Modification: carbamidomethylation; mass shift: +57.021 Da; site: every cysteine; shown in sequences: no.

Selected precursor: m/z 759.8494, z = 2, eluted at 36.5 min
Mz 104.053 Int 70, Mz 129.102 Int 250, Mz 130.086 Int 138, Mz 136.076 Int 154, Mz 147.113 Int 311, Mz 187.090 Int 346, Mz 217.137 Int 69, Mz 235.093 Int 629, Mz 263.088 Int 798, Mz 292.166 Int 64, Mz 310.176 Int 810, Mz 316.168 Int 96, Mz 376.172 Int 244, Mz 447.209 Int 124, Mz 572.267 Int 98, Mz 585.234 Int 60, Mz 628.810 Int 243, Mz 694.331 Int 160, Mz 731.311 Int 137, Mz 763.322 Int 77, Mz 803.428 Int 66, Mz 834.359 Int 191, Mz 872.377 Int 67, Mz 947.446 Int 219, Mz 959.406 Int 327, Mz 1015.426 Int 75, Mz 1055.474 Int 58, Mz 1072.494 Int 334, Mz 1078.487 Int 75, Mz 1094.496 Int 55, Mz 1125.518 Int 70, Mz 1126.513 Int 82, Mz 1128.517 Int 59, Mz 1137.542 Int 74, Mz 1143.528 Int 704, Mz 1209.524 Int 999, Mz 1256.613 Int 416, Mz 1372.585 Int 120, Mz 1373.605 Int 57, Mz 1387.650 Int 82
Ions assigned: y1 147.113, y2 310.176, y4 585.234, y6 872.377, y7 959.406, y8 1072.494, y9 1143.528, y9++ 572.267, y10 1256.613, y10++ 628.810, y11 1387.650, y11++ 694.331, b2 263.088, b3 376.172, b4 447.209, b7 803.428, b9 1094.496, b10 1209.524, b11 1372.585, y1-H2O 129.102, y1-NH3 130.086, y2-H2O 292.166, y8-NH3 1055.474, y9-H2O 1125.518, a2 235.093, internal MIA 316.168, Imm-M 104.053, Imm-Y 136.076, y9-H2O M+1 1126.513
Top candidate: MMIALSRMCDYK
P(correct): 99%
PTMs: only the fixed ones
Elemental formula: C63H107N17O18S4
Bond coverage: 11 of 11
Observed mass: 1517.684 Da
Residues whose order the peaks leave open: none

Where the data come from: The sample: run type: standard. Fragmentation technique: HCD. The peptides are synthetic standards.